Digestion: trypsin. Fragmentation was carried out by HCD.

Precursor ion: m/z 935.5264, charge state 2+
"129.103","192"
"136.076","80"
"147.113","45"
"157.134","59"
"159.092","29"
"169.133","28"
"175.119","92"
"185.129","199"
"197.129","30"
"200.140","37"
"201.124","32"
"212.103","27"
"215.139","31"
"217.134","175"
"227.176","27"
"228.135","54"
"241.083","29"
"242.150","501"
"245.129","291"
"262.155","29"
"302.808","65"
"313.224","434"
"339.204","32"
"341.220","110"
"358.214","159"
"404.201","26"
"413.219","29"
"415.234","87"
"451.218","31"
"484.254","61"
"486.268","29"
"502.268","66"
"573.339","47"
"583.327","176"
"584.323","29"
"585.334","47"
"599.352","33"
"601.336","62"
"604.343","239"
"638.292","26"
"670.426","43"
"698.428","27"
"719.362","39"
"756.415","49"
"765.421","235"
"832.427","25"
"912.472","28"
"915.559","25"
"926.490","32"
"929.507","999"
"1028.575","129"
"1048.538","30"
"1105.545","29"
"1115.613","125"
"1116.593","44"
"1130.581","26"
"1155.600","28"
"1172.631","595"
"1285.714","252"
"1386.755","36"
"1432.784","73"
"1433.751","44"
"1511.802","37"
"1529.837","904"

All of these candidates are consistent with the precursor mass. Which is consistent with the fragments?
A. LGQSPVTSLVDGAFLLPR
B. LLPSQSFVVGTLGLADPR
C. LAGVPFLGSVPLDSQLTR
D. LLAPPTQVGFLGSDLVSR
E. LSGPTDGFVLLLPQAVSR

Selected: C, LAGVPFLGSVPLDSQLTR. Matches among the b and y ions: 1 for A, 3 for B, 14 for C, 3 for D and 3 for E.

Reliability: 0.99
Marked peaks: 929.51: y8+, 1529.84: y14+, 1172.63: y11+, 242.15: b3+, 313.22: a4+, 245.13: int(PF), 1285.71: y12+, 604.34: y5+, 765.42: y14++, 185.13: b2+, 217.13: int(PF-CO), 358.21: int(PFL), 1028.58: y9+, 1115.61: y10+, 341.22: b4+, 175.12: y1+, 415.23: int(PFLG), 1432.78: y13+, 502.27: int(PFLGS), 601.34: int(PFLGSV), 157.13: a2+, 228.14: int(AGV), 756.42: y14-H2O++, 670.43: a7+, 215.14: int(LT), 197.13: int(VP), 912.47: y8-NH3+, 169.13: int(VP-CO), 1155.60: y11-NH3+, 698.43: b7+